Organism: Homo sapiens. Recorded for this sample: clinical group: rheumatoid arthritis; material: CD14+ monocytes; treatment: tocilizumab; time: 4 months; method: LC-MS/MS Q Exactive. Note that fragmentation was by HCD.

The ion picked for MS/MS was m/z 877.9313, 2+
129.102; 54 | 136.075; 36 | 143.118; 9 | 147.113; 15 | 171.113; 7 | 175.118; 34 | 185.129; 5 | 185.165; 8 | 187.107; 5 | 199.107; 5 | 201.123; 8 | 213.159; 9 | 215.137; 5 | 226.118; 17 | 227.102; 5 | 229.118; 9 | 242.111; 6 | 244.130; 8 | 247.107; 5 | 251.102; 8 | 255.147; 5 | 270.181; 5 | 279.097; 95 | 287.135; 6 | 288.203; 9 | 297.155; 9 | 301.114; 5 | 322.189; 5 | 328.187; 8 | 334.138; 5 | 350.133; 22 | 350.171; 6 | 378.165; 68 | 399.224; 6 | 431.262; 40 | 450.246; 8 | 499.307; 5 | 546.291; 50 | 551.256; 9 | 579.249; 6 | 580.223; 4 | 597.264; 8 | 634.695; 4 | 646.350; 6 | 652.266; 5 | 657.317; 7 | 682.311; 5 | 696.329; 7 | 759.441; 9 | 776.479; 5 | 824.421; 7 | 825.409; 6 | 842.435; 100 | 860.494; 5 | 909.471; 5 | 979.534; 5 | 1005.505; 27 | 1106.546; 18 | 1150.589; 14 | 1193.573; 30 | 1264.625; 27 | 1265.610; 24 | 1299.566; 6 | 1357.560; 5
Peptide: YDVIASTYPAQN(+0.98)GQVK
Confidence in the match: 0.99
Precursor error: -2.4 ppm
Organism: Homo sapiens
Stretches of unproven order: Y1-D2, P9-Q11, G13-V15
Assigned peaks: y1 at 147.113; y4 at 431.262; y5 at 546.291; y8 at 842.435; y9 at 1005.505; y10 at 1106.546; y11 at 1193.573; y12 at 1264.625; b2 at 279.097; b3 at 378.165; y1-H2O at 129.102; y6-NH3 at 657.317; y8-NH3 at 825.409; a2 at 251.102; a3 at 350.171; IA internal at 185.129; VI-CO internal at 185.165; VI internal at 213.159; PAQ internal at 297.155; QN(+0.98)G internal at 301.114; DVI internal at 328.187; DVIA internal at 399.224; PAQN(+0.98)GQ internal at 597.264; Y immonium at 136.075